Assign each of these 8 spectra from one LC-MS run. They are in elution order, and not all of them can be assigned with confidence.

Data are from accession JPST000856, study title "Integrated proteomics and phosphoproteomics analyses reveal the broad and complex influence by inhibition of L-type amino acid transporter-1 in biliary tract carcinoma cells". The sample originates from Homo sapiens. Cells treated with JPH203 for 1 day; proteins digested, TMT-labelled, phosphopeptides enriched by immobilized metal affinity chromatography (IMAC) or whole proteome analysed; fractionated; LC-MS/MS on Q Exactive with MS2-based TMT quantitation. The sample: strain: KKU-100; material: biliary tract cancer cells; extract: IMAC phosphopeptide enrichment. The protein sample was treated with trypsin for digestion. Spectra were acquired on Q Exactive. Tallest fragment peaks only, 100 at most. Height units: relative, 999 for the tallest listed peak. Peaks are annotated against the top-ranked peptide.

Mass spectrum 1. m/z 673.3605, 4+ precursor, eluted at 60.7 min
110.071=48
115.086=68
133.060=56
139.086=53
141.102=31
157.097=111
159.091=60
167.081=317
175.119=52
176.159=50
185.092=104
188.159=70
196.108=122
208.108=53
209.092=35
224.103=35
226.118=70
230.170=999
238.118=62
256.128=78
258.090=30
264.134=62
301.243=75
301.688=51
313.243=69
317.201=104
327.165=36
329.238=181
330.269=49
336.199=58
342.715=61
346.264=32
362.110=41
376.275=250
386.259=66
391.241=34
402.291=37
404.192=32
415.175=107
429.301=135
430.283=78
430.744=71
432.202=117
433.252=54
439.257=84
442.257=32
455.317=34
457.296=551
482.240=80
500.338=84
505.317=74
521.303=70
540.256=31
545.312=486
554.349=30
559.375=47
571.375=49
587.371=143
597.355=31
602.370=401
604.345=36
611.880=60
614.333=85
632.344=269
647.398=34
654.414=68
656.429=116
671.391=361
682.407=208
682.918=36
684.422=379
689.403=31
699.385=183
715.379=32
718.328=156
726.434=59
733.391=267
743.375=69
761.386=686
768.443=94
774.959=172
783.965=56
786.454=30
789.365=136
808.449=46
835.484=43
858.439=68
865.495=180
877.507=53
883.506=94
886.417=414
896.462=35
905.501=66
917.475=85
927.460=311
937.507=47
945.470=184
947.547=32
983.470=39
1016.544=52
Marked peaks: y1 +K(tmt) (376.275), y2 +E (505.317), y3 +P (602.370), y3++ (301.688), y6++ +PPS(ph) (482.240), b1 +(tmt)-S (317.201), b2 +L (430.283), b3 +D (545.312), b4 +S (632.344), b5 +E (761.386), b6 +P (858.439), b7 +S (945.470), y4-H3PO4 (671.391), y4-H3PO4++ (336.199), y5-H3PO4 (768.443), y6-H3PO4 (865.495), y6-H3PO4++ (433.252), y7-H3PO4++ (611.880), y8-H3PO4++ (647.398), y9-H3PO4++ (682.918), y10-H3PO4++ (726.434), y11-H3PO4++ (774.959), b4-H2O (614.333), b5-H2O (743.375), b7-H2O (927.460), a2 (402.291), a4 (604.345), a5 (733.391), a7 (917.475), internal-PSA-H2O (238.118), internal-PSA (256.128), internal-PSAA (327.165), internal-PPS(ph) (362.110), internal-AAK(tmt) (500.338), internal-SAAK(tmt) (587.371), internal-PSAAK(tmt) (684.422), intact tag (230.170)
Best match: (tmt)-SLDSEPSVPSAAK(tmt)PPS(ph)PEK(tmt)
Estimated confidence: almost certain
Next best: none close

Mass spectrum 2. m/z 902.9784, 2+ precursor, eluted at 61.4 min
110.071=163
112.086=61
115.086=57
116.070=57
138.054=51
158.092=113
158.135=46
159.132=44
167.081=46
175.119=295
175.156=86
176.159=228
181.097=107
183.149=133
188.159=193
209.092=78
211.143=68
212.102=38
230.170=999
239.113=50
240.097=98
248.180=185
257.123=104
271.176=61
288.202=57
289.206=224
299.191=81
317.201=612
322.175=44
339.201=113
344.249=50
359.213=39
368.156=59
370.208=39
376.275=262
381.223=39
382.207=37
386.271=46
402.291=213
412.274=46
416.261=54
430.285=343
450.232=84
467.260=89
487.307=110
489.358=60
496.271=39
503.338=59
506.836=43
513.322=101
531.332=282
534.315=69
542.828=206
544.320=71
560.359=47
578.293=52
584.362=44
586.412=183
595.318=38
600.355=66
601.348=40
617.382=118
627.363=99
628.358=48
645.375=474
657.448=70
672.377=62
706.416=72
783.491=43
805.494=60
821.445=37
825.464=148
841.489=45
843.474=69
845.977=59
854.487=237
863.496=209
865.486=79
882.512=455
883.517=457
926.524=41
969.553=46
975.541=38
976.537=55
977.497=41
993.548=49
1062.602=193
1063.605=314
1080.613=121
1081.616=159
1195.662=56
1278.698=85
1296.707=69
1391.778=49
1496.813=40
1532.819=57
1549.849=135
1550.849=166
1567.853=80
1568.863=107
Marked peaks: y1 +R (175.119), y2 +L (288.202), y3 +Q (416.261), y4 +Q (544.320), y5 +Q (672.377), y7 +PI (882.512), b1 +(tmt)-S (317.201), b2 +L (430.285), b3 +T (531.332), b4 +N (645.375), y1-NH3 (158.092), y2-NH3 (271.176), y7-NH3 (865.486), y9-H3PO4 (1062.602), b2-H2O (412.274), b3-H2O (513.322), b4-H2O (627.363), b6-H3PO4 (825.464), a1 (289.206), a2 (402.291), a3 (503.338), a4 (617.382), internal-PIQ (339.201), internal-IQQ (370.208), internal-PIQQ (467.260), internal-PIQQQ (595.318), immonium R-NH3 (112.086), intact tag (230.170), y7 iso1 (883.517)
Best match: (tmt)-SLTNPT(ph)PIQQQLR
Estimated confidence: almost certain
Next best: none close

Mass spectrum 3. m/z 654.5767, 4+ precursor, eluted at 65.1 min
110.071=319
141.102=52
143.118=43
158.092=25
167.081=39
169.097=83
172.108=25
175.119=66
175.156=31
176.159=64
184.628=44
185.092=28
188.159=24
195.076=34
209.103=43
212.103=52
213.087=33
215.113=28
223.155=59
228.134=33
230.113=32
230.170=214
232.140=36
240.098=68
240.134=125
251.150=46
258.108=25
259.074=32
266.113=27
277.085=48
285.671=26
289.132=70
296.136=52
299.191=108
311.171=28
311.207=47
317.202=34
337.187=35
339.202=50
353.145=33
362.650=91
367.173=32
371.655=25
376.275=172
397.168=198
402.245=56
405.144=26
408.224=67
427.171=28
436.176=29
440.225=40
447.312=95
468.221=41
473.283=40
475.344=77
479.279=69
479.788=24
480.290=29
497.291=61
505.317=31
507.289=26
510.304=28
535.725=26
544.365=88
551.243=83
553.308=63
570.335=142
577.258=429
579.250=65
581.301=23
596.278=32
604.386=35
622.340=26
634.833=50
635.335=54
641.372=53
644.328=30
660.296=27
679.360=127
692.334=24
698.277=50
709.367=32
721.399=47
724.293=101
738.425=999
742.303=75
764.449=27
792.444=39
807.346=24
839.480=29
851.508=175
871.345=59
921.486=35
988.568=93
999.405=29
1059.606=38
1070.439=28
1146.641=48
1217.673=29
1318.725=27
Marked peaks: y1 +R (175.119), y2 +G (232.140), y4 +AV (402.245), y5 +A (473.283), y6 +P (570.335), y6++ (285.671), y7 +A (641.372), y8 +P (738.425), y9 +L (851.508), y10 +H (988.568), y11 +A (1059.606), y12 +S (1146.641), y13 +A (1217.673), y14 +T (1318.725), b1 +(tmt)-S(ph) (397.168), b4 +PTM(ox) (742.303), b5 +E (871.345), b6 +Q (999.405), b7 +A (1070.439), y1-NH3 (158.092), y2-NH3 (215.113), y6-NH3 (553.308), y8-NH3 (721.399), b3-H3PO4 (497.291), b3-H2O (577.258), b4-H3PO4 (644.328), b4-H2O (724.293), b5-CH4SO (807.346), internal-PA-CO (141.102), internal-PA (169.097), internal-AH (209.103), internal-QT-H2O (212.103), internal-HL-CO (223.155), internal-VQ (228.134), internal-QT (230.113), internal-EQ-H2O (240.098), internal-APA (240.134), internal-HL (251.150), internal-EQ (258.108), internal-M(ox)E-H2O (259.074), internal-M(ox)E (277.085), internal-SAH (296.136), internal-APAA (311.171), internal-PAPA (337.187), internal-PAAV (339.202), internal-ASAH (367.173), internal-M(ox)EQ (405.144), internal-PAPAA (408.224), internal-PAPAAV (507.289), immonium H (110.071), intact tag (230.170)
Best match: (tmt)-S(ph)PTM(ox)EQAVQTASAHLPAPAAVGR
Estimated confidence: almost certain
Next best: none close

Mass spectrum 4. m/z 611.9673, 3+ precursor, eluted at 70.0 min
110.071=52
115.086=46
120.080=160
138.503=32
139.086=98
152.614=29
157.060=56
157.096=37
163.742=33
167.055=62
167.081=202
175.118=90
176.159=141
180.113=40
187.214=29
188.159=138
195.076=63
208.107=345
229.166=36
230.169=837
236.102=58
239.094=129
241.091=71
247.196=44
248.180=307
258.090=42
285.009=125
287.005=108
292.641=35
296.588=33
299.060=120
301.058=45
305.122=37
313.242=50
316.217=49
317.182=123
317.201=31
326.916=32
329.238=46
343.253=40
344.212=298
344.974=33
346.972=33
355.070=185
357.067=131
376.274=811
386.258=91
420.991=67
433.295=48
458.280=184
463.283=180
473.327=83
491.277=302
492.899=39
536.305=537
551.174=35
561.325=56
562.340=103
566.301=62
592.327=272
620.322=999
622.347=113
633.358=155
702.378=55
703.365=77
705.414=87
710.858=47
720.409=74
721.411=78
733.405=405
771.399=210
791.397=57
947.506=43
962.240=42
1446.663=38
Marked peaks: y1 +K(tmt) (376.274), y2 +C(cam) (536.305), y3 +P (633.358), y3++ (317.182), b1 +(tmt)-N (344.212), b2 +F (491.277), b3 +E (620.322), b4 +L (733.405), b6 +VD (947.506), y4-H3PO4 (702.378), a1 (316.217), a2 (463.283), a3 (592.327), a4 (705.414), internal-PC(cam) (258.090), immonium F (120.080), intact tag (230.169)
Best match: (tmt)-NFELVDSS(ph)PC(cam)K(tmt)
Estimated confidence: more likely than not
Next best: (tmt)-NFELVDS(ph)SPC(cam)K(tmt) (less likely)
The doubt is over which residue is modified.

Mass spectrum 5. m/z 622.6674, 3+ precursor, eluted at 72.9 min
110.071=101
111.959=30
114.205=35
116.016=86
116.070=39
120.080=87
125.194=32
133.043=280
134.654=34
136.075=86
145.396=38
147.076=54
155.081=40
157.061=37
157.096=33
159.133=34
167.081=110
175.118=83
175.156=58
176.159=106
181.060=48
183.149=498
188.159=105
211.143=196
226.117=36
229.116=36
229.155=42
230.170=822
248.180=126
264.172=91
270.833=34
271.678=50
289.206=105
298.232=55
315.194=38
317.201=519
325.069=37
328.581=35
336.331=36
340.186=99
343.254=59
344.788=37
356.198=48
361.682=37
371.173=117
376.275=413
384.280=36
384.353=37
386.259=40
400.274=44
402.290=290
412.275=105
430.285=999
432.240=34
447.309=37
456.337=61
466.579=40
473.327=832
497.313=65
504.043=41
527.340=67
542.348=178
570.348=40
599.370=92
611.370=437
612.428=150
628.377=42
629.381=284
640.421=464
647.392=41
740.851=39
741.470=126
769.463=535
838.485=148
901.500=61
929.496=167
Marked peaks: y1 +K(tmt) (376.275), y2 +P (473.327), b1 +(tmt)-S (317.201), b2 +I (430.285), b3 +P (527.340), b4 +L (640.421), b5 +E (769.463), b6 +C(cam) (929.496), y3-H3PO4 (542.348), y3-H3PO4++ (271.678), y4-H3PO4 (629.381), y4-H3PO4++ (315.194), b2-H2O (412.275), a1 (289.206), a2 (402.290), a4 (612.428), a5 (741.470), a6 (901.500), internal-IP-CO (183.149), internal-IP (211.143), internal-PLE (340.186), internal-C(cam)PL (371.173), immonium C(cam) (133.043), intact tag (230.170)
Best match: (tmt)-SIPLEC(cam)PLSS(ph)PK(tmt)
Estimated confidence: almost certain
Next best: none close

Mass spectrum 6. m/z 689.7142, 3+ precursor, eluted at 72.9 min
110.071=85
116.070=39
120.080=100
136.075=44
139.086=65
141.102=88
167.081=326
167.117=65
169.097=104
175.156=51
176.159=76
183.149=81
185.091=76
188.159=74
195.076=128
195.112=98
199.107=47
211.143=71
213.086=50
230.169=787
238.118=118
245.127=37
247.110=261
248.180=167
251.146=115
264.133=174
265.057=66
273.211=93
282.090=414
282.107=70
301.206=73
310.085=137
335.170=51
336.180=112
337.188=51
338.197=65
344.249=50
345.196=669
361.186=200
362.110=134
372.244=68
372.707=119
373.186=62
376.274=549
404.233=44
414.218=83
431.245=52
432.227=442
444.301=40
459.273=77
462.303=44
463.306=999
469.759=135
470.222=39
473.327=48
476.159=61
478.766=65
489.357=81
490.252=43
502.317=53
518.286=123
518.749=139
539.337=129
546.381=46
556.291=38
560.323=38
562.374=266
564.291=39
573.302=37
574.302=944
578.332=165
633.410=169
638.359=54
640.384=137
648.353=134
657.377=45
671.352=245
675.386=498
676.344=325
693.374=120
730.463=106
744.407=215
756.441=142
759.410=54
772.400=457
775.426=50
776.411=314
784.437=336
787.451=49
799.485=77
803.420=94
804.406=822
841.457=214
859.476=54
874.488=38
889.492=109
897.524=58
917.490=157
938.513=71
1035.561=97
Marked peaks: y1 +K(tmt) (376.274), y2 +S (463.306), y3 +V (562.374), y4 +A (633.410), y5 +P (730.463), b1 +(tmt)-A (301.206), b2 +A (372.244), b3 +S (459.273), b4 +D (574.302), b5 +P (671.352), b6 +L (784.437), b7 +L (897.524), y6-H3PO4 (799.485), y7-NH3++ (490.252), b4-H2O (556.291), a1 (273.211), a2 (344.249), a6 (756.441), intact tag (230.169)
Best match: (tmt)-AASDPLLSSVS(ph)PAVSK(tmt)
Estimated confidence: about even
Next best: (tmt)-AASDPLLS(ph)SVSPAVSK(tmt) (less likely); (tmt)-AASDPLLSS(ph)VSPAVSK(tmt) (less likely)
The doubt is over which residue is modified.

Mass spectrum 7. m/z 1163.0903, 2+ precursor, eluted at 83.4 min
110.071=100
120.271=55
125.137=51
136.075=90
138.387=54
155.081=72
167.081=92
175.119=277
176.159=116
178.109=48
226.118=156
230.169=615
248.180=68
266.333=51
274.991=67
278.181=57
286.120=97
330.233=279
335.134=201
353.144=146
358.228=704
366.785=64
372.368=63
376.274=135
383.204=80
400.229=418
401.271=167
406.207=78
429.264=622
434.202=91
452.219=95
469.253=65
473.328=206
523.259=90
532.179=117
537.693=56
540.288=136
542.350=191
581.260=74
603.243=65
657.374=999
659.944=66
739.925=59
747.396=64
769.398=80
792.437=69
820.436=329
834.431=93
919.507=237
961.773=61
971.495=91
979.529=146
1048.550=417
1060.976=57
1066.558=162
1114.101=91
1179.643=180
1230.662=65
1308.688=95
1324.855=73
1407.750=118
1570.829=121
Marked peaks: y1 +R (175.119), y3 +PQ (400.229), b1 +(tmt)-Q (358.228), b2 +A (429.264), b3 +L (542.350), b4 +D (657.374), b5 +Y (820.436), b6 +V (919.507), b7 +E (1048.550), y3-NH3 (383.204), y4-H3PO4 (469.253), y5-H3PO4 (540.288), y7-H3PO4 (769.398), y9-H3PO4 (979.529), y10-H3PO4 (1066.558), y11-H3PO4 (1179.643), y12-H3PO4 (1308.688), y13-H3PO4 (1407.750), y14-H3PO4 (1570.829), b9-H2O (1230.662), a1 (330.233), a2 (401.271), a5 (792.437), p-H3PO4++ (1114.101), internal-PQ (226.118), immonium Y (136.075), intact tag (230.169)
Best match: (tmt)-QALDYVELSPLTQAS(ph)PQR
Estimated confidence: almost certain
Next best: none close

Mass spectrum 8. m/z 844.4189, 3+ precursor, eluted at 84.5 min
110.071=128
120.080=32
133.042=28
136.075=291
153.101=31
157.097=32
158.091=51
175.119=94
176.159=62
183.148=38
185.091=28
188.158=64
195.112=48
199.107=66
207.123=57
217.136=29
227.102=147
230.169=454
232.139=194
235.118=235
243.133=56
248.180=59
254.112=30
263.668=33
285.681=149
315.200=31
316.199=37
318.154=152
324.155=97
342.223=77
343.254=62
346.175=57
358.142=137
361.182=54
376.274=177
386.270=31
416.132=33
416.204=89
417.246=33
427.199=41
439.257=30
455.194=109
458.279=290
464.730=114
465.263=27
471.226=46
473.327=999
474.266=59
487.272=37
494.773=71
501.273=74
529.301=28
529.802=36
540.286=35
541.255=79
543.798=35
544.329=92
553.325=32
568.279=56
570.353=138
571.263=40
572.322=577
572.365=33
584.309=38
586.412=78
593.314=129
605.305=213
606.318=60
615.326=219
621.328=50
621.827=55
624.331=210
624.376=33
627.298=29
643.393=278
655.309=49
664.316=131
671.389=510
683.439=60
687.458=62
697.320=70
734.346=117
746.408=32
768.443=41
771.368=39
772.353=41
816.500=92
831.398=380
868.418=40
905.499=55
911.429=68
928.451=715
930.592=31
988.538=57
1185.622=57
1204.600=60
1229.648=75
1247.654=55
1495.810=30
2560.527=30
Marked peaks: y1 +R (175.119), y2 +G (232.139), y3 +E (361.182), y4 +I (474.266), y5 +M (605.305), y6 +E (734.346), y7 +P (831.398), y7++ (416.204), y8 +P (928.451), y8++ (464.730), y10 +YL (1204.600), b1 +(tmt)-R (386.270), b5++ (471.226), b9++ (664.316), y1-NH3 (158.091), y8-NH3 (911.429), b3-H3PO4 (570.353), b3-H3PO4++ (285.681), b4-H3PO4 (683.439), b4-H3PO4++ (342.223), b7-H3PO4++ (501.273), b7-H2O++ (541.255), b9-H3PO4 (1229.648), b9-H3PO4++ (615.326), b9-H2O++ (655.309), internal-PPE (324.155), internal-PEM (358.142), internal-PPEM (455.194), internal-PPEMI (568.279), internal-PPEMIE (697.320), immonium C(cam) (133.042), immonium Y (136.075), intact tag (230.169)
Best match: (tmt)-RTT(ph)LC(cam)GTLDYLPPEMIEGR
Estimated confidence: about even
Next best: (tmt)-RT(ph)TLC(cam)GTLDYLPPEMIEGR (less likely)
The doubt is over which residue is modified.